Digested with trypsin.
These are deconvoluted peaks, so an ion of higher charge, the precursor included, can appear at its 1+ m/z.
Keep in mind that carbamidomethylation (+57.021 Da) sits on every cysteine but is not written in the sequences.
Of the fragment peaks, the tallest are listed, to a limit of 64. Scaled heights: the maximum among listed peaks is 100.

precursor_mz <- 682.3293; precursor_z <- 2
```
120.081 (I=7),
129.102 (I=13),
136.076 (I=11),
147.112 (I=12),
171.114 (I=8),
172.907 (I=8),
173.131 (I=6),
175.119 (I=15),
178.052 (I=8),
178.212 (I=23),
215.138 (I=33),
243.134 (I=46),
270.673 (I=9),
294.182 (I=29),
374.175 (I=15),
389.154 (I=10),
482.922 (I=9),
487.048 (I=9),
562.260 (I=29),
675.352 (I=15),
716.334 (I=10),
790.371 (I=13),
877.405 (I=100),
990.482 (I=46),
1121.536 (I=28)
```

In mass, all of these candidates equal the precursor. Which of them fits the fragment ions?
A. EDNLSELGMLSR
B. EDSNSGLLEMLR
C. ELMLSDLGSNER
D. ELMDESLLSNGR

Answer: C, ELMLSDLGSNER.

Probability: 99%
Assignments:
y8	877.405
b2	243.134
y9	990.482
a2	215.138
y5	562.260
y10	1121.536
b3	374.175
y6	675.352
y1	175.119
y7	790.371
LG internal	171.114